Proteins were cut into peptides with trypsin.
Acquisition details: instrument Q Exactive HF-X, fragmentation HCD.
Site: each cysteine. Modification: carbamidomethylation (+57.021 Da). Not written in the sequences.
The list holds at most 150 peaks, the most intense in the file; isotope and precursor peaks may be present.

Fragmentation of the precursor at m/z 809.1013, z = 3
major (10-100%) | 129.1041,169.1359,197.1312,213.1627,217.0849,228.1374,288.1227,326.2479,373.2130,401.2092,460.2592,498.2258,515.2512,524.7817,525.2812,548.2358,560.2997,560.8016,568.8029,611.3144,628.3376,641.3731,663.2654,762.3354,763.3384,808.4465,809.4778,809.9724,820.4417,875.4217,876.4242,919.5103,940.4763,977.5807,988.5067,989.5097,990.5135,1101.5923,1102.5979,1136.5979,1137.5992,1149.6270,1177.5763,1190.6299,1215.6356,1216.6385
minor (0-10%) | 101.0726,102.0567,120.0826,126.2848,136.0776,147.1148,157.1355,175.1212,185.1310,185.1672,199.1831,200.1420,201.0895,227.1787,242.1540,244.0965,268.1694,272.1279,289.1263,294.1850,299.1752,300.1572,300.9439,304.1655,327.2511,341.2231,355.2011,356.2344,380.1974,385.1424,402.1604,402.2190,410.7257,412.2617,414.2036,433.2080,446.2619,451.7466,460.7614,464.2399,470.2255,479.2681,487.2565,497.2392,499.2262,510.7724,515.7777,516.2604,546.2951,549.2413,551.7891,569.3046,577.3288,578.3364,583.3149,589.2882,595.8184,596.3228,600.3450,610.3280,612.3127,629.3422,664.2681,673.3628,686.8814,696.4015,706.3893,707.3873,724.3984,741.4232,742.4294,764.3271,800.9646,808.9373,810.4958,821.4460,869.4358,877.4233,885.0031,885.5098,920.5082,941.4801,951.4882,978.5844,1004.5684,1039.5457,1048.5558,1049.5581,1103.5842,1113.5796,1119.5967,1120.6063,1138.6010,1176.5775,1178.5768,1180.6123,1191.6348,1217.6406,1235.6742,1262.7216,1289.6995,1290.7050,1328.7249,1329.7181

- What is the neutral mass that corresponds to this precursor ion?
  That works out to 2424.282 Da: (m/z − 1.00728) × 3.

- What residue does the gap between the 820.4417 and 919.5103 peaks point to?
  Observed 99.0686, residue mass 99.0684, matched to valine (V).

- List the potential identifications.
  EIHVVQNVEAAVPVAYELSTEK (prob. 95%)

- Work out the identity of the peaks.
    101.0726 imm(Q)
  102.0567 a1
  129.1041 y1-H2O
  136.0776 imm(Y)
  147.1148 y1
  242.1540 internal-AAV
  268.1694 internal-AVP
  272.1279 internal-EAA
  300.1572 internal-VEA
  380.1974 b3
  410.7257 b7(2+)
  414.2036 internal-NVEA
  451.7466 b8-NH3(2+)
  460.2592 b8(2+)
  460.7614 b8(2+)+i
  464.2399 y4
  479.2681 b4
  515.7777 b9-H2O(2+)
  524.7817 b9(2+)
  525.2812 b9(2+)+i
  551.7891 b10-NH3(2+)
  560.2997 b10(2+)
  560.8016 b10(2+)+i
  568.8029 y10(2+)
  569.3046 y10(2+)+i
  577.3288 y5
  578.3364 b5
  595.8184 b11(2+)
  596.3228 b11(2+)+i
  673.3628 internal-PVAYEL
  820.4417 b7
  821.4460 b7+i
  869.4358 y7
  919.5103 b8
  920.5082 b8+i
  940.4763 y8
  941.4801 y8+i
  1039.5457 y9
  1048.5558 b9
  1049.5581 b9+i
  1101.5923 b10-H2O
  1102.5979 b10-H2O+i
  1119.5967 b10
  1120.6063 b10+i
  1136.5979 y10
  1137.5992 y10+i
  1138.6010 y10+2i
  1190.6299 b11
  1191.6348 b11+i
  1235.6742 y11
  1289.6995 b12
  1290.7050 b12+i
Likely interfering peptide: TDAINILIVDDEER/2 at m/z 808.42, with y1 175.1212, b2 217.0849, b3 288.1227, y2 304.1655, b4 401.2092, y3 433.2080, b5 515.2512, y4 548.2358, b6 628.3376, y5 663.2654, b7 741.4232, y6 762.3354, y7 875.4217, y8 988.5067, y10 1215.6356, y11 1328.7249